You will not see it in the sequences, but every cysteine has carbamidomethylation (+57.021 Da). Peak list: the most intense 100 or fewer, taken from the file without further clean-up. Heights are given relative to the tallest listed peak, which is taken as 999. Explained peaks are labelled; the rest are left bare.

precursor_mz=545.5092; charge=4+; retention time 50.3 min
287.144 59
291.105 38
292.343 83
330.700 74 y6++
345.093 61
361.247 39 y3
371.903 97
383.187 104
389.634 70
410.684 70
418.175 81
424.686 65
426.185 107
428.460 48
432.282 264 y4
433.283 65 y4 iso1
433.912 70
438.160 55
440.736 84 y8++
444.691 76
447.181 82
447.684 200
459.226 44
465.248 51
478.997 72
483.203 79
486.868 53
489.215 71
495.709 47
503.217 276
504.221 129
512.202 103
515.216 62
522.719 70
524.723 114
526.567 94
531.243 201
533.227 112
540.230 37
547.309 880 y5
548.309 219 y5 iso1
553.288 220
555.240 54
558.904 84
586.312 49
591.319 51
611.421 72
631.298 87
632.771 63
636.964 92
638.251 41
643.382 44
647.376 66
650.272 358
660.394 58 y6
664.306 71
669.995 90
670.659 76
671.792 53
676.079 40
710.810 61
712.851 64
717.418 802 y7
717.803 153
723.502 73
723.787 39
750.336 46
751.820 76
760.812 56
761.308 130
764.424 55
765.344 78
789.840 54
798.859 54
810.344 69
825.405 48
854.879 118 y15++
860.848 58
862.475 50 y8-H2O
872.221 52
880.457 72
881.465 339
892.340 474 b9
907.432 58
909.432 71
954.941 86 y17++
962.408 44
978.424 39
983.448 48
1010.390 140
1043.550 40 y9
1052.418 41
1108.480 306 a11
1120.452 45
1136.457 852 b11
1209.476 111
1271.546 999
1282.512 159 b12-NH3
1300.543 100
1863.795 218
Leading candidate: GNVVTNPGDLMYYGIDATIK plus a calcium ion in place of two protons (+37.947 Da), site not determined
Certainty: high
Alternative assignments: none
Protein match: Thrombospondin type 3 repeat-containing protein (SAMN05444388_109118, A0A1M5S404) | Observed mass: 2178.008 Da

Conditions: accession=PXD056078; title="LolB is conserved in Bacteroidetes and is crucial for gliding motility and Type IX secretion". Sample source (organism): Flavobacterium johnsoniae. For digestion, trypsin was used. Acquisition was done on timsTOF Pro.